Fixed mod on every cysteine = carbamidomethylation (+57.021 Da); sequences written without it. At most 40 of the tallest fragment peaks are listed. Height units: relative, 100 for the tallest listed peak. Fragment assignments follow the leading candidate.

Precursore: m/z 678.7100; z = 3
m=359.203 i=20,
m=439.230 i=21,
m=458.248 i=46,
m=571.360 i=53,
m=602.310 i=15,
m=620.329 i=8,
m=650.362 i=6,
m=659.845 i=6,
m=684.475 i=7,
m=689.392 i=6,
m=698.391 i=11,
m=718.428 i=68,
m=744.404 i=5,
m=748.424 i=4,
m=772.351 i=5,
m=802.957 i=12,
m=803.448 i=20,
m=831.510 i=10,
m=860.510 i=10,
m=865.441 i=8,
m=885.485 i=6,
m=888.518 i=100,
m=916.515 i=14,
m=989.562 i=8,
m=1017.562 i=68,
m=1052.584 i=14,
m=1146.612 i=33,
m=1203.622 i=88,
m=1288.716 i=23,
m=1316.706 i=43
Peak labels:
359.203	y3+ +SPR
571.360	y5+ +LV
718.428	y6+ +F
831.510	y7+ +L
888.518	b8+
1017.562	b9+ +E
1146.612	b10+ +E
1203.622	b11+ +G
602.310	b11++
1316.706	b12+ +L
698.391	y13-H2O++
989.562	a9+
1288.716	a12+
Best match: RLFFGGPLEEGLFLVSPR
Match confidence: 90%
Mods: none | Theoretical neutral mass: 2033.1098 Da | Precursor mass error: -0.8 ppm | Protein match: (thale cress) hypothetical protein (At3g29240, A0A384KBC8)

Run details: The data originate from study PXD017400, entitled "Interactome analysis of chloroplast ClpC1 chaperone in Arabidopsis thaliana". This one is from Arabidopsis thaliana. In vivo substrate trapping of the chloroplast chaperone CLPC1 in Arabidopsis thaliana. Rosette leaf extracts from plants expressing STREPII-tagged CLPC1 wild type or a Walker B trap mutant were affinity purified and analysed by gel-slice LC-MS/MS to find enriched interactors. Sample conditions: material: rosette leaf, StrepTactin affinity eluate. The digesting enzyme was trypsin. Recorded on Q Exactive.